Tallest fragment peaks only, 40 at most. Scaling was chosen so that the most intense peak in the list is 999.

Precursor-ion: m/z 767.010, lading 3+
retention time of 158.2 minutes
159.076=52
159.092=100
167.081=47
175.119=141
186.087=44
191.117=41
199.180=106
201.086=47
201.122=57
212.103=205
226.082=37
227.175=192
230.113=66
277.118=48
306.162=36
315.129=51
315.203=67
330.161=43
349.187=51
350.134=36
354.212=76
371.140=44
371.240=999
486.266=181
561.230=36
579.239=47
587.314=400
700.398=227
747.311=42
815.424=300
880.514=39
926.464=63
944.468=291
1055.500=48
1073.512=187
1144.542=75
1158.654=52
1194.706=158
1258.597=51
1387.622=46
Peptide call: ASAFN[Deamidated]SWFENAEEDLTDPVR, fairly high
Monoisotopic mass: 2298.0077 Da | Intensity explained: 80% | Bonds covered: 14 of 19 | Protein's organism: Mus musculus | Order not fixed by the main ion series: A1-S2, F4-S6, W7-F8, P18-V19
Labelled peaks: b(2)+ (159.076), immonium W (159.092), y(1)+ (175.119), NA internal (186.087), AE internal (201.086), b(3)-H2O+ (212.103), b(3)+ (230.113), FE internal (277.118), ENA internal (315.129), FN[Deamidated]S internal (350.134), y(3)-NH3+ (354.212), y(3)+ (371.240), y(4)+ (486.266), b(6)-H2O+ (561.230), b(6)+ (579.239), y(5)+ (587.314), y(6)+ (700.398), b(7)-H2O+ (747.311), y(7)+ (815.424), y(8)-H2O+ (926.464), y(8)+ (944.468), y(9)-H2O+ (1055.500), y(9)+ (1073.512), y(10)+ (1144.542), y(11)+ (1258.597), y(12)+ (1387.622)

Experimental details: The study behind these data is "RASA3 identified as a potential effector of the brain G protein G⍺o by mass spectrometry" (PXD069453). Source species: Mus musculus. The study asks whether activated Gαo directly binds effector proteins in the brain. Gαo complexes were immunopurified from mouse brain lysates pretreated with GDP or GTPγS, with control IgG immunoprecipitations as negative controls, in triplicate, and analysed by LC-MS/MS to find proteins enriched with active Gαo. Conditions of this sample: material: whole brain lysate immunoprecipitate; treatment: control IgG IP; extract: gel plug in-gel tryptic digest. The digest was prepared with trypsin. The instrument was Q Exactive Plus, and the fragmentation method was HCD.